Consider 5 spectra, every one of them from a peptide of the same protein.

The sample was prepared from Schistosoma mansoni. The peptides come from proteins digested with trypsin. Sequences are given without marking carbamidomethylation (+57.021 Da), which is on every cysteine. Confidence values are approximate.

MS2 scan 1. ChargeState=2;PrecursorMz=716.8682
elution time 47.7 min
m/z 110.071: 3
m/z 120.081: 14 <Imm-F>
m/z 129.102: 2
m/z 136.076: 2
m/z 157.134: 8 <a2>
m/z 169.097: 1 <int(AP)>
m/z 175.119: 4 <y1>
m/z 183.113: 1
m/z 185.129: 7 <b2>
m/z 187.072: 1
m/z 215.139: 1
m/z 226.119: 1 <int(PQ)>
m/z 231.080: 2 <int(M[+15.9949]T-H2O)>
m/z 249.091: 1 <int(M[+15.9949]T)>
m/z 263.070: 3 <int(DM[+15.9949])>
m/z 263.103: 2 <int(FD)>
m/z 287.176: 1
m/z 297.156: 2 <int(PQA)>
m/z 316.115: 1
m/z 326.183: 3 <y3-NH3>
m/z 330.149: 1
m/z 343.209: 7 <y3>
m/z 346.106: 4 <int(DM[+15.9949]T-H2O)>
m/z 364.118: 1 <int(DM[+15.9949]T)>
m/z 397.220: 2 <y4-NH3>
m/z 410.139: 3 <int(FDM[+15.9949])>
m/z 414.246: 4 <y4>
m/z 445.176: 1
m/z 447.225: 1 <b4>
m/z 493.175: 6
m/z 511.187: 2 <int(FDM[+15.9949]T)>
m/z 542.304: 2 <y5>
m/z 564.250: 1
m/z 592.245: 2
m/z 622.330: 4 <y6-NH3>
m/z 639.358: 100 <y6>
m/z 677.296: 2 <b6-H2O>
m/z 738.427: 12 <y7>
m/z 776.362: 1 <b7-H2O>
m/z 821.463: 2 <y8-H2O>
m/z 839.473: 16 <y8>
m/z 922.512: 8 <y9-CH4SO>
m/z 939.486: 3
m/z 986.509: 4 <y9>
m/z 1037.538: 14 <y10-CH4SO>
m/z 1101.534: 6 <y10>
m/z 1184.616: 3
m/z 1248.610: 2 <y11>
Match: ALFDM[+15.9949]TVPQAPAR
ID confidence: 0.99
Close rivals: n/a

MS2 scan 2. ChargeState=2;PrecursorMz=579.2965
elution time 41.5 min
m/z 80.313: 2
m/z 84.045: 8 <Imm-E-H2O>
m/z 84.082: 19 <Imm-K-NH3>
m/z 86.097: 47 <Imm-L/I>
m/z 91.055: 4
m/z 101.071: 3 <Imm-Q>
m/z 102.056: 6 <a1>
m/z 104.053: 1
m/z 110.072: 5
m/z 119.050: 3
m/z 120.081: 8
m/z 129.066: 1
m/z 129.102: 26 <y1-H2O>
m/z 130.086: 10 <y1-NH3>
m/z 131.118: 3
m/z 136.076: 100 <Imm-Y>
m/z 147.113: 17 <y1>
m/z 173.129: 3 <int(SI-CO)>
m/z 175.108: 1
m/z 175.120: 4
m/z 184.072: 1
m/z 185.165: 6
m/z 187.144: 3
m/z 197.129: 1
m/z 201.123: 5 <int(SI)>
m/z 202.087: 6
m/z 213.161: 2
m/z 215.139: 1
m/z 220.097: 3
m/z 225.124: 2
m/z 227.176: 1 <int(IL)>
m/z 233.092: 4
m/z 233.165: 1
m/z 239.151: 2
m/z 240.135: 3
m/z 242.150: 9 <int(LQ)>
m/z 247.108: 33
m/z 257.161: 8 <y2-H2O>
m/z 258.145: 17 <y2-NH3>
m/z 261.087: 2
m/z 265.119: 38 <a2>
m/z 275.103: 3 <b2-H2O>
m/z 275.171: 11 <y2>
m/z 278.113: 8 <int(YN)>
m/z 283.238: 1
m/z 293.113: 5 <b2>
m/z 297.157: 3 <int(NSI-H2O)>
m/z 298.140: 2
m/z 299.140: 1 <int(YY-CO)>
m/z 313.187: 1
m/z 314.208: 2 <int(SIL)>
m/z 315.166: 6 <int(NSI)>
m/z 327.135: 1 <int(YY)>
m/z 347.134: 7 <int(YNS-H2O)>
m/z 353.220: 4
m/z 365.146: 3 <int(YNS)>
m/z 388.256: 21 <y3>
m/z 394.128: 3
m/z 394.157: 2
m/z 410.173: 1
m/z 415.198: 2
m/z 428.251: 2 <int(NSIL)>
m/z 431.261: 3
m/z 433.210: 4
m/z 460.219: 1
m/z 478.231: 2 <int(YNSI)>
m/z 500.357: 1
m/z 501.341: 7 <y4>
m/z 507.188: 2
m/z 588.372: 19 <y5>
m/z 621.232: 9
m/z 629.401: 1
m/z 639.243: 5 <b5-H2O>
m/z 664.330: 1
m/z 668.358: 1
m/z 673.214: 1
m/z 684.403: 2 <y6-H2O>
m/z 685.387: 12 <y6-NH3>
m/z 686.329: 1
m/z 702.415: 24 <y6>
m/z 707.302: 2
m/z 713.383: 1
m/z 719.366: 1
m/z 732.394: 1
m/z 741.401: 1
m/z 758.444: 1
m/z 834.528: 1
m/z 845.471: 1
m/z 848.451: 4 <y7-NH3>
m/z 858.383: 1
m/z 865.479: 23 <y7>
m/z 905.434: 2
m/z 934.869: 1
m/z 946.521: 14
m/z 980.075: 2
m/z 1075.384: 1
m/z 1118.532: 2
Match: EYYNSILQK
ID confidence: 0.99
Close rivals: n/a

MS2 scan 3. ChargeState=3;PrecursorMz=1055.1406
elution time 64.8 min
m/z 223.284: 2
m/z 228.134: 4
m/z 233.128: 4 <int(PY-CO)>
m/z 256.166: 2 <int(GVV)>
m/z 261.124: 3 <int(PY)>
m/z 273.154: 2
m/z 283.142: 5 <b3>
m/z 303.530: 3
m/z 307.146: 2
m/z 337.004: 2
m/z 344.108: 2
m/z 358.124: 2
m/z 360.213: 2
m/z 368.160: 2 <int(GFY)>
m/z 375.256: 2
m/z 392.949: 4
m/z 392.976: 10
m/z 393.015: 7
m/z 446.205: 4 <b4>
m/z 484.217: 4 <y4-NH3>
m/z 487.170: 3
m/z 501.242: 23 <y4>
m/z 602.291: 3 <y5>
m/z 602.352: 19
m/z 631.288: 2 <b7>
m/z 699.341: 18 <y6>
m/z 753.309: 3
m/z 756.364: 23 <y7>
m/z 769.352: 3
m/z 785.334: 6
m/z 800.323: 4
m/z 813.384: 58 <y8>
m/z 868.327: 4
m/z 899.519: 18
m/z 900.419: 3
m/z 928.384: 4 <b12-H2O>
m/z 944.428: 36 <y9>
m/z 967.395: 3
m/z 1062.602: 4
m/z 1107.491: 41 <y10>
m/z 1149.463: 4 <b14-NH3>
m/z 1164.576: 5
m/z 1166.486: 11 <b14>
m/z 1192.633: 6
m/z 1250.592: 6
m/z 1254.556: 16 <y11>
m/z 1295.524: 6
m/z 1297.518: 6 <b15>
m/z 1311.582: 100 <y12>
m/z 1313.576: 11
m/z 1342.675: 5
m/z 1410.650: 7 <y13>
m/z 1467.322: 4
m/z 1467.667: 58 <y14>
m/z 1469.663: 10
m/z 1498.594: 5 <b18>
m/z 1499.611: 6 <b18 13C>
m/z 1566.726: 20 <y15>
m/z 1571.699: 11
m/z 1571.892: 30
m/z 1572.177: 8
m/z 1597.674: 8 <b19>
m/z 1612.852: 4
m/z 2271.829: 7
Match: NAPYGGAGGGGSGYMGSGVVGVGFYMGGPTPNDR
ID confidence: 0.99
Close rivals: n/a

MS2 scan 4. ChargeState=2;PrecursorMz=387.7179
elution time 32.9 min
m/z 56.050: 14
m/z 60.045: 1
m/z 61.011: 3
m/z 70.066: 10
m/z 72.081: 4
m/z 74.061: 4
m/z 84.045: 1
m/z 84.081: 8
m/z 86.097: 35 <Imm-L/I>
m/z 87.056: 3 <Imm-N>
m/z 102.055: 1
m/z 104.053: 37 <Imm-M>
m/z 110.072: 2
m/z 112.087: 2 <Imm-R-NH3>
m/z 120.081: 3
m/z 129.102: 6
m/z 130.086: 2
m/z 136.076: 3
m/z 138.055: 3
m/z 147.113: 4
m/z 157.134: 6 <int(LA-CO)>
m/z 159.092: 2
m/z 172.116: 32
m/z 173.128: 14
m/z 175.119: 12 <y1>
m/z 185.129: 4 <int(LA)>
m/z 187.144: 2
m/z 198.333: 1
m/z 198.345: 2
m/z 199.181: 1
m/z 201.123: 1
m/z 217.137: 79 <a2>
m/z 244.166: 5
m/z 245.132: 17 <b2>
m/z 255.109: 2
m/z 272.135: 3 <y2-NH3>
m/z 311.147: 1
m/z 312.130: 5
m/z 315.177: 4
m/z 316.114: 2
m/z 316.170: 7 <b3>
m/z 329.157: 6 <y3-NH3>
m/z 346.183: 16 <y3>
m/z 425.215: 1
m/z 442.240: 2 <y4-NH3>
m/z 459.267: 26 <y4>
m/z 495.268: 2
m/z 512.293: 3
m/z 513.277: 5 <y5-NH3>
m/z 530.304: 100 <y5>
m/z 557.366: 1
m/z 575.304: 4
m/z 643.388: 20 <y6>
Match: MLALGNR
ID confidence: 0.99
Close rivals: n/a

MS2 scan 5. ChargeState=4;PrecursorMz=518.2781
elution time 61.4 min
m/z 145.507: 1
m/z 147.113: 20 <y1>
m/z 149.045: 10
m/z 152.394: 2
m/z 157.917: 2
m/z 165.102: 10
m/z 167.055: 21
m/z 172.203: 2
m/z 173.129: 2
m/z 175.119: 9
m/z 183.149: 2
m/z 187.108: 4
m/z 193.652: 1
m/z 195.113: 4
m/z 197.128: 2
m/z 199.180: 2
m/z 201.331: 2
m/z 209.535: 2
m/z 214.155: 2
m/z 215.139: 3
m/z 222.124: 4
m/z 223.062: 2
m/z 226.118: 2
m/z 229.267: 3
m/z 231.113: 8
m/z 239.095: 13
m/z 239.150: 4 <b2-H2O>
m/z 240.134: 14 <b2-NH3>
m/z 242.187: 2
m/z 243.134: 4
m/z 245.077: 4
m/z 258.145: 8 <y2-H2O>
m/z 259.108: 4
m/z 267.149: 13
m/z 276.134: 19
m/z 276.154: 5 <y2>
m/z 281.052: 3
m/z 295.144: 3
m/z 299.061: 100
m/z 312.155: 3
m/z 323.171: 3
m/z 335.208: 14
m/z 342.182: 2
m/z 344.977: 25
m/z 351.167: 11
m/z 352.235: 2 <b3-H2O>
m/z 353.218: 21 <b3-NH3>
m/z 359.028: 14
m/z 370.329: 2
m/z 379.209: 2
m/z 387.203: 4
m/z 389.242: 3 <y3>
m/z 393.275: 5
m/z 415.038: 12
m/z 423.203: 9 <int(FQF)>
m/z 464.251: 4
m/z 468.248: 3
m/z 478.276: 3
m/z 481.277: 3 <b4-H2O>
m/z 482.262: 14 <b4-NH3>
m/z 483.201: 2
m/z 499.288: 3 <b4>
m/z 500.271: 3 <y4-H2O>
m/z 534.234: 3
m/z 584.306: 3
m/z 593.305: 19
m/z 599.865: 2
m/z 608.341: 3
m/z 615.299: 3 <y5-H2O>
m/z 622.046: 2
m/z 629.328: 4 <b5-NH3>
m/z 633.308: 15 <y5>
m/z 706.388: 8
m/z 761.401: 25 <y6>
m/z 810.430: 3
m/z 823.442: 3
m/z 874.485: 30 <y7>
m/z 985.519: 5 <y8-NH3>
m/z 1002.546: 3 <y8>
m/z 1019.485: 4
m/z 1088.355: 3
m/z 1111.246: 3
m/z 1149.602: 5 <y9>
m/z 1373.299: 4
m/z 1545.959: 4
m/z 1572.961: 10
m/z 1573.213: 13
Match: QKLEFQFFQIKDELEK
ID confidence: 0.99
Close rivals: n/a

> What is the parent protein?
Putative p30 dbc protein (G4VSY1).

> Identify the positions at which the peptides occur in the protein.
NAPYGGAGGGGSGYMGSGVVGVGFYMGGPTPNDR (8-41), EYYNSILQK (350-358), MLALGNR (706-712), ALFDMTVPQAPAR (713-725), QKLEFQFFQIKDELEK (748-763).

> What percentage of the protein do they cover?
covered=79; length=880 residues; coverage=9%